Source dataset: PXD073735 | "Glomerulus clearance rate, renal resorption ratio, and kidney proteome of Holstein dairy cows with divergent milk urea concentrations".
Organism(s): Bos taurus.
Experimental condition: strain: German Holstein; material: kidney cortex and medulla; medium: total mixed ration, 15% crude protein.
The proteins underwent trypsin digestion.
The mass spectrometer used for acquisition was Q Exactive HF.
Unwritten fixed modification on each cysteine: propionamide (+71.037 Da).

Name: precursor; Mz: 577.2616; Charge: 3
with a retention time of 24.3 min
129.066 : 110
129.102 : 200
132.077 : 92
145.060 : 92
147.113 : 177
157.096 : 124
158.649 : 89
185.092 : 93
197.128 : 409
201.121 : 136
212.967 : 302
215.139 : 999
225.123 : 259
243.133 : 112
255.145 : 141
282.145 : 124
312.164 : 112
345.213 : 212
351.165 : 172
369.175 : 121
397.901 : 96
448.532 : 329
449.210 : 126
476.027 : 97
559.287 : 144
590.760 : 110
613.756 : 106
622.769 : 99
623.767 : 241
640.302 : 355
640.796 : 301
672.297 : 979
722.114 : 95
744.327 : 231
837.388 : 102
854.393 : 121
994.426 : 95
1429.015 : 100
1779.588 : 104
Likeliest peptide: EIGSPSM(ox)DEQKAEGHV (prob. 90%)
Monoisotopic mass: 1728.7625 Da
Intensity explained: 50%
Protein match: peptidylprolyl isomerase (FKBP5, G3MXV0)
Location: 442-457
Measured neutral mass: 1728.763 Da
Residues the ladder does not order: E1-I2, G3-S4, S6-E13, H15-V16
What each peak is:
m/z 145.060: internal GS
m/z 157.096: internal SP-CO
m/z 185.092: internal SP
m/z 215.139: a2
m/z 225.123: b2-H2O
m/z 243.133: b2
m/z 255.145: y2
m/z 282.145: b3-H2O
m/z 312.164: y3
m/z 369.175: b4-H2O
m/z 623.767: y11 2+
m/z 640.302: y12-CH4SO 2+
m/z 672.297: y12 2+
m/z 744.327: y14 2+